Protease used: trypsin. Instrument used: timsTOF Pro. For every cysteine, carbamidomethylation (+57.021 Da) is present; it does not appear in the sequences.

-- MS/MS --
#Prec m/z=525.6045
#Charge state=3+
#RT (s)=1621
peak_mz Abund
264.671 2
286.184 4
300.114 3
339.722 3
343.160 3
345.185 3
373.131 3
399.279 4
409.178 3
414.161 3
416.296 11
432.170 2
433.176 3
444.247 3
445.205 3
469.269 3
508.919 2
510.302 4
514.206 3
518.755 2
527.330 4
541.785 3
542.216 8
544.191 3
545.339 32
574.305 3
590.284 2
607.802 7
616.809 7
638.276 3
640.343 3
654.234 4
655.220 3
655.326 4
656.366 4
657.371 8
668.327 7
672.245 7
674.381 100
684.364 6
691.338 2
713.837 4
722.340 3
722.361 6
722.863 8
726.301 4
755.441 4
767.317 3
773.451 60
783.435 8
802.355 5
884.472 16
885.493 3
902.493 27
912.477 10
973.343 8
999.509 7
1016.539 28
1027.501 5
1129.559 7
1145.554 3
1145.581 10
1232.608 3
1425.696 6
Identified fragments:
- y2-NH3, 286.184
- int. NEV, 343.160
- int. ENE, 373.131
- y3, 416.296
- int. TSEN, 432.170
- y4-H2O, 527.330
- y4, 545.339
- y10-H2O 2+, 607.802
- y10 2+, 616.809
- y5-H2O, 656.366
- y5, 674.381
- y12-H2O 2+, 722.361
- y12-H2O 2+ M+1, 722.863
- y6-H2O, 755.441
- y6, 773.451
- b7, 802.355
- y7, 902.493
- y8-NH3, 999.509
- y8, 1016.539
- y9, 1145.581
- y10, 1232.608
Assignment: LQTSENEVEELKR
Confidence: almost certain
PTMs: none | Elemental formula: C65H111N19O26 | Calculated mass: 1573.7948 Da | Precursor error: -2.0 ppm | Share of listed intensity explained: 64% | Bond coverage: 8 of 12 | Precursor neutral mass: 1573.792 Da | Residues whose order the peaks leave open: L1-T3, L11-R13